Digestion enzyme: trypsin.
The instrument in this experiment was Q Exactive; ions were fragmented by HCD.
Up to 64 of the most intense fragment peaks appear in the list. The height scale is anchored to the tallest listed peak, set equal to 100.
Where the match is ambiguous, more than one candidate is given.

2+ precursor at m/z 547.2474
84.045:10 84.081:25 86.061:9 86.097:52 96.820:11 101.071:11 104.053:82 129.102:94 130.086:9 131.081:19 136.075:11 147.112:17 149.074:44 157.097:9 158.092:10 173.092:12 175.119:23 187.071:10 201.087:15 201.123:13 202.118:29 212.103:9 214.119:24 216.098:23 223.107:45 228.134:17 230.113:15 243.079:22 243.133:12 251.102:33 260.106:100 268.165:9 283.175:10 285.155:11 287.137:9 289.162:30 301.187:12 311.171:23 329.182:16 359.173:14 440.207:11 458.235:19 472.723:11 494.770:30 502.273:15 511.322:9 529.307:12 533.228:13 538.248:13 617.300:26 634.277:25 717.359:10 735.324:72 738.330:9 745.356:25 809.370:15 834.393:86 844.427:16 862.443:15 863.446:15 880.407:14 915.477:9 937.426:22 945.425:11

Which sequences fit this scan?
1. MQVTTEDGGR, 90%

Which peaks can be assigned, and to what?
Imm-E-H2O 84.05, Imm-Q 101.07, Imm-M 104.05, y1-NH3 158.09, y1 175.12, b2-NH3 243.08, b2 260.11, y3 289.16, internal-QVT-H2O 311.17, internal-QVT 329.18, b3 359.17, y9-H2O^2 472.72, y5 533.23, prec-H2O^2 538.25, y6 634.28, y7 735.32, y8 834.39, y9-NH3 945.43